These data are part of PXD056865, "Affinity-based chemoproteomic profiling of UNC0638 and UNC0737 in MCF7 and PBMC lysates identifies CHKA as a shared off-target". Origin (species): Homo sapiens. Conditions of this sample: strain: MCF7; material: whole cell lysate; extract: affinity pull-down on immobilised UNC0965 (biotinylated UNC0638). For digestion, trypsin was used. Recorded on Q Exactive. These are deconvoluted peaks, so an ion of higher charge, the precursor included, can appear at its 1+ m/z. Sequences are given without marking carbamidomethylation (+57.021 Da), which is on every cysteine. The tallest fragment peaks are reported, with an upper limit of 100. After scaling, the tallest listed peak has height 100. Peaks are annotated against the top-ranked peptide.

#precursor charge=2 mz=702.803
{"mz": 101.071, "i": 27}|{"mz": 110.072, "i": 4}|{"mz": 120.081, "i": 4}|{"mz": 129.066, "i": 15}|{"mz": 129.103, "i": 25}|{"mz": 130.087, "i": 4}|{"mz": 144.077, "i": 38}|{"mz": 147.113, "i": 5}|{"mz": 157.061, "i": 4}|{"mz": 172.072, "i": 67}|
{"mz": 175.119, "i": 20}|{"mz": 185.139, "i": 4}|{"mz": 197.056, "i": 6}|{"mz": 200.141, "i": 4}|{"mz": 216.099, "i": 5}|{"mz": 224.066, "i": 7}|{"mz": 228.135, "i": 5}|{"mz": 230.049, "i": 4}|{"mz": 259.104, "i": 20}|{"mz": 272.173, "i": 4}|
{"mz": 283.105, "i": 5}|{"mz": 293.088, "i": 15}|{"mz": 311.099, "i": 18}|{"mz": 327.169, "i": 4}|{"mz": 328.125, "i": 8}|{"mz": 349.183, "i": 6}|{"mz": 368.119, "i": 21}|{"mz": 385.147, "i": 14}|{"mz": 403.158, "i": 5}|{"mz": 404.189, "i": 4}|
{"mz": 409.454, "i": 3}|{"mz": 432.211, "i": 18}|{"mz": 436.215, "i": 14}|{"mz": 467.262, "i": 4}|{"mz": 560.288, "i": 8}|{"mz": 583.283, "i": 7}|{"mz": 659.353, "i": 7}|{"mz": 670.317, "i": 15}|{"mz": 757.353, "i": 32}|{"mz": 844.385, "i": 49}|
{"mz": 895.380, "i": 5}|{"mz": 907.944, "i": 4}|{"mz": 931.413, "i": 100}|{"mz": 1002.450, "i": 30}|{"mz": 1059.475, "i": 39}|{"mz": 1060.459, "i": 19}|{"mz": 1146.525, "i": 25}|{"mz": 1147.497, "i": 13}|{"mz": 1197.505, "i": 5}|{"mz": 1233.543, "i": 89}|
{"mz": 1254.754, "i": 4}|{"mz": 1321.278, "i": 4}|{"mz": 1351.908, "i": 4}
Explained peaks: 931.413 is y_9, 1233.543 is y_13, 172.072 is b_1, 844.385 is y_8, 1059.475 is y_11, 144.077 is a_1, 757.353 is y_7, 1002.450 is y_10, 101.071 is imm. Q, 175.119 is y_1, 259.104 is b_2, 670.317 is y_6, 129.066 is GA internal, 436.215 is y_4, 385.147 is b_4-H2O, 328.125 is b_3-H2O, 583.283 is y_5, 349.183 is y_3, 403.158 is b_4, 216.099 is SGA internal, 120.081 is imm. F
Proposed sequence: [+43.0058]-QSSGASSSSFSSSR, probability 0.90
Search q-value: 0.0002
Organism: Homo sapiens
Neutral mass: 1403.591 Da